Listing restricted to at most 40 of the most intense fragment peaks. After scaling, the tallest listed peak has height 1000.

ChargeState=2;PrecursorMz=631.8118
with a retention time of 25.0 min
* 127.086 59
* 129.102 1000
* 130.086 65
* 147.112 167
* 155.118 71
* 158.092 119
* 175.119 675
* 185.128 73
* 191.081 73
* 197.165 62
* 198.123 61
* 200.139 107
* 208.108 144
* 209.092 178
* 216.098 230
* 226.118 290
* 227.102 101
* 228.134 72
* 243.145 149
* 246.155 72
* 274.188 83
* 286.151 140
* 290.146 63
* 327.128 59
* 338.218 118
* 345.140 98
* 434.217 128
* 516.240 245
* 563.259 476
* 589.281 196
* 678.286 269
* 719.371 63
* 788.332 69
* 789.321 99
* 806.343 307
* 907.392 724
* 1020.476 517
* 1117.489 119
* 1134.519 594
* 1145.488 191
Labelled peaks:
- 158.092: y1-NH3
- 175.119: y1
- 200.139: internal NL-CO
- 226.118: b2-NH3
- 228.134: internal NL
- 243.145: b2
- 286.151: y2-NH3
- 327.128: internal TQD-H2O
- 338.218: b3-H2O
- 345.140: internal TQD
- 434.217: y3
- 563.259: y4
- 678.286: y5
- 788.332: y6-H2O
- 789.321: y6-NH3
- 806.343: y6
- 907.392: y7
- 1020.476: y8
- 1117.489: y9-NH3
- 1134.519: y9
Peptide candidates:
1) KNLTQDEMQR | very strong, 99%
Precursor error: +0.4 ppm; Bonds covered: 8 of 9; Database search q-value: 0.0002; Organism: Homo sapiens

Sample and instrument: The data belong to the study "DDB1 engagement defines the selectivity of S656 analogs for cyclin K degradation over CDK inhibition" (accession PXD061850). Organism of origin: Homo sapiens. Sample conditions: strain: OCI-AML5; material: cells. Peptides were generated by digestion with trypsin. Measured on Q Exactive HF (HCD).